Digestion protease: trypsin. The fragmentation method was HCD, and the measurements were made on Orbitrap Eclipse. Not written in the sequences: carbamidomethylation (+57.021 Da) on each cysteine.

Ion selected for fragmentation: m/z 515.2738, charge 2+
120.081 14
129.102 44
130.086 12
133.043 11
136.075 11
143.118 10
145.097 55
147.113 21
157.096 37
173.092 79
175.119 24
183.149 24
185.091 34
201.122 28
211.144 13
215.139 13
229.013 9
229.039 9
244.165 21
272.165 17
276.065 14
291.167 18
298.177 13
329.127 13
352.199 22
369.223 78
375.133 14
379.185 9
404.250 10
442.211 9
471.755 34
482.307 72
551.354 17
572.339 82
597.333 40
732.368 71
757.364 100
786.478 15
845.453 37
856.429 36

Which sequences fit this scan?
SPICPALSGK [0.99]

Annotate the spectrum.
- 129.102: y1-H2O
- 130.086: y1-NH3
- 133.043: imm C(cam)
- 147.113: y1
- 157.096: a2
- 185.091: b2
- 291.167: y3
- 298.177: b3
- 329.127: internal CPA
- 404.250: y4
- 442.211: internal ICPA
- 471.755: y9++
- 572.339: y6
- 732.368: y7
- 845.453: y8
Likely co-fragmented peptide: TAVCDIPPR/2 at m/z 514.76, with b2 173.092, y1 175.119, y3 369.223, y4 482.307, y5 597.333, y6 757.364, y7 856.429